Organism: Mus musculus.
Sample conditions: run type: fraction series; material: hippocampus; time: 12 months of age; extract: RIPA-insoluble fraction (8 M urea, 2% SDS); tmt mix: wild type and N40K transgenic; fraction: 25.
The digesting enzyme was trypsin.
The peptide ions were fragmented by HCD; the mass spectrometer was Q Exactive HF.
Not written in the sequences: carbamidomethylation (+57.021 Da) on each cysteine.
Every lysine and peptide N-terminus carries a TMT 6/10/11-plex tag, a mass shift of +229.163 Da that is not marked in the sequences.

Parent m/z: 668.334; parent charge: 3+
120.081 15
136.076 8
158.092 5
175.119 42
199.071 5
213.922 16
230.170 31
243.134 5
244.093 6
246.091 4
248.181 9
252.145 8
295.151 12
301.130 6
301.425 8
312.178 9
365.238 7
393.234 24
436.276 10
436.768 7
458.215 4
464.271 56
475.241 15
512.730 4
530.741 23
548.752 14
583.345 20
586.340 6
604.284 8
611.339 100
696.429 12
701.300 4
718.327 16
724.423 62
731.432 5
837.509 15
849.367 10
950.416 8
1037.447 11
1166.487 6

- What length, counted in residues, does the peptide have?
  14 amino acid residues.

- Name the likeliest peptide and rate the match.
  YAFLLESTMNEYHR
Match confidence: almost certain, 99%

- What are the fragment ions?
  F immonium (120.081), Y immonium (136.076), y_1-NH3 (158.092), y_1 (175.119), whole tag (230.170), internal LE (243.134), internal NE (244.093), internal MN (246.091), y_2-NH3 (295.151), internal YH (301.130), y_2 (312.178), a_1 (365.238), b_1 (393.234), a_2 (436.276), y_3-NH3 (458.215), b_2 (464.271), y_3 (475.241), a_3 (583.345), y_4 (604.284), b_3 (611.339), a_4 (696.429), y_5-NH3 (701.300), y_5 (718.327), b_4 (724.423), b_5 (837.509), y_6 (849.367), y_7 (950.416), y_8 (1037.447), y_9 (1166.487)

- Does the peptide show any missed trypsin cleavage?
  No.

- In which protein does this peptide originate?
  Glutamate receptor ionotropic, kainate 5 (Grik5, Q61626), residues 717 to 730.

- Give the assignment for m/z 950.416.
  Peak at m/z 950.416, assigned y_7: the last 7 residues (TMNEYHR), charge 1+.

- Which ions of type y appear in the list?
  y1, y2, y3, y4, y5, y6, y7, y8 and y9.